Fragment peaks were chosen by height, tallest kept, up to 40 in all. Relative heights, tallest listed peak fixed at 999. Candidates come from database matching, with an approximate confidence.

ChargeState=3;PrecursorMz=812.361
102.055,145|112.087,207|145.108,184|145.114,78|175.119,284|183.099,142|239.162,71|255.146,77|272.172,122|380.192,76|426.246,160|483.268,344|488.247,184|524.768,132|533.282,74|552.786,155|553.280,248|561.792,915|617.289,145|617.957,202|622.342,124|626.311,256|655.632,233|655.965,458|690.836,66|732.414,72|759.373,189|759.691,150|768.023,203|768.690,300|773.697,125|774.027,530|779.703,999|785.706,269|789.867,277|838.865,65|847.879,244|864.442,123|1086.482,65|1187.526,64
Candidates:
- (itraq4)-IDDRDS(ph)EEEGPSNQRGPGPR 99%
Elemental formula: C91[13C]3H152N32[15N]O41P
Calculated mass: 2434.0632 Da
Bond coverage: 10 of 19
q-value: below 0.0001
Neutral mass: 2434.061 Da
Order not shown by the fragments: I1-D3, R4-D5, S6-E7, P11-R15, P17-G18
Peak annotations: imm(E) at 102.055; imm(R-NH3) at 112.087; tag ion at 145.108; y1 at 175.119; y2-NH3 at 255.146; y2 at 272.172; b5++ at 380.192; y4 at 426.246; y5 at 483.268; b3 at 488.247; y10-NH3++ at 524.768; y10++ at 533.282; y11-H2O++ at 552.786; y11-NH3++ at 553.280; y11++ at 561.792; y6-NH3 at 622.342; y12++ at 626.311; y13++ at 690.836; b5 at 759.373; prec-H3PO4+++ at 779.703; y15-H3PO4++ at 789.867; y8-NH3 at 864.442; b8-H3PO4 at 1086.482

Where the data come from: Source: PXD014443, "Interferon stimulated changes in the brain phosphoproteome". Origin (species): Mus musculus. Cleavage enzyme: trypsin. Acquisition instrument: Q Exactive.